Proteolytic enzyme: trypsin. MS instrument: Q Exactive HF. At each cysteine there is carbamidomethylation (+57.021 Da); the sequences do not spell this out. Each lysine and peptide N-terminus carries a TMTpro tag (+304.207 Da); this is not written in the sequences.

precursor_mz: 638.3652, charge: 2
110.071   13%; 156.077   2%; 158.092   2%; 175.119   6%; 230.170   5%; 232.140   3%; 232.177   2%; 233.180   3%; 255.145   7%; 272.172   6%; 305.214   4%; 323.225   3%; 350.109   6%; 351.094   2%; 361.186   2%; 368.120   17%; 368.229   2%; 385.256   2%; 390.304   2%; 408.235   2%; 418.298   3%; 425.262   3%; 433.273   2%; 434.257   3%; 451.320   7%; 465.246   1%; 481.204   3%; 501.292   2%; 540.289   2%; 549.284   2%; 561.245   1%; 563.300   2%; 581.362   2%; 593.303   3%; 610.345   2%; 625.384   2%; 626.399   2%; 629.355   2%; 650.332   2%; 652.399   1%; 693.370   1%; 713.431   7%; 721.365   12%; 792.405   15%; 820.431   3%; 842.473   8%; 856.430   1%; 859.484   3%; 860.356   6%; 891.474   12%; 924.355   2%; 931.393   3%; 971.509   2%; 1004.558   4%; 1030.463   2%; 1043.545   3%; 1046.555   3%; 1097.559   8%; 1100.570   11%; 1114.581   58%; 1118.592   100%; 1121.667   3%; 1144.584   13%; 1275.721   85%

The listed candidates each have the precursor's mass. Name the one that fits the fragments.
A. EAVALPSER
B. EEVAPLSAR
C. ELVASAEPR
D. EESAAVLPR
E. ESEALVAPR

D
Count of matched b and y ions: 3 for A, 5 for B, 5 for C, 13 for D and 8 for E.

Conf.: confident
Identified fragments:
mz,ion
175.119,y1
272.172,y2
385.256,y3
626.399,y6
713.431,y7
842.473,y8
434.257,b1
563.300,b2
650.332,b3
721.365,b4
792.405,b5
891.474,b6
1004.558,b7
158.092,y1-NH3
255.145,y2-NH3
368.229,y3-NH3
693.370,a4
629.355,p-H2O++
1275.721,p
305.214,intact tag